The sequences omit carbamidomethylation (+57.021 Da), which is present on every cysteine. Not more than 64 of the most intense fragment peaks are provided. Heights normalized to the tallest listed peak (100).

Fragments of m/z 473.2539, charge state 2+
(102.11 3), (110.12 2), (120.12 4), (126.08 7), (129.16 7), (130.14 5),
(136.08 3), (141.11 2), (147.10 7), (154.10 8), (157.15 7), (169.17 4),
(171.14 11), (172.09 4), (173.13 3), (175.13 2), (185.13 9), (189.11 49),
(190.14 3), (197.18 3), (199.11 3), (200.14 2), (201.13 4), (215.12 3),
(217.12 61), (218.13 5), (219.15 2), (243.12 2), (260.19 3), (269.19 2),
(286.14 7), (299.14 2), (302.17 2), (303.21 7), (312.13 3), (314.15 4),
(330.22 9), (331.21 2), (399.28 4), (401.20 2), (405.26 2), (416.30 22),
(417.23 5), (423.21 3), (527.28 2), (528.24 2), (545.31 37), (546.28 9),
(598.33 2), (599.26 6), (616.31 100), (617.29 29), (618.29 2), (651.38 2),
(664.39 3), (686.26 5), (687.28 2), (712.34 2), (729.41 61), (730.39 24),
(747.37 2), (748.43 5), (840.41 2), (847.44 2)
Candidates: {"SEIAELNR[Methyl]": 0.90}
Modifications: methylation on R8
Chemical formula: C39H68N12O15
Calculated mass: 944.4927 Da
Mass error: +0.6 ppm
Matched intensity: 76%
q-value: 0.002
Taxon: Homo sapiens
Observed mass: 944.493 Da
Stretches of unproven order: S1-E2, N7-R8
Interpreted peaks: 171.14 [y1-H2O], 189.11 [y1 or a2], 199.11 [b2-H2O], 217.12 [b2], 286.14 [y2-NH3], 303.21 [y2], 312.13 [b3-H2O], 330.22 [b3], 399.28 [y3-NH3], 401.20 [b4], 416.30 [y3], 417.23 [y3 iso1], 528.24 [y4-NH3], 545.31 [y4], 546.28 [y4 iso1], 598.33 [y5-H2O], 599.26 [y5-NH3], 616.31 [y5], 617.29 [y5 iso1], 729.41 [y6], 730.39 [y6 iso1], 840.41 [y7-H2O]

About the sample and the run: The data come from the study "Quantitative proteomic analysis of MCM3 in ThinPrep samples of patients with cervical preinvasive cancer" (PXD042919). Species: Homo sapiens. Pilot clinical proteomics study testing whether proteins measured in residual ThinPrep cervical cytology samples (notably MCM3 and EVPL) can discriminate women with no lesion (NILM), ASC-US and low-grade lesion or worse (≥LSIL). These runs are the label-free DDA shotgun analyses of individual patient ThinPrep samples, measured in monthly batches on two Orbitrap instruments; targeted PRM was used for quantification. Sample details: material: cervical cytology cells (ThinPrep liquid-based sample); method: Orbitrap Fusion Lumos, DDA. Digestion enzyme: trypsin. Fragments were measured at unit resolution, so match them within 0.5 m/z.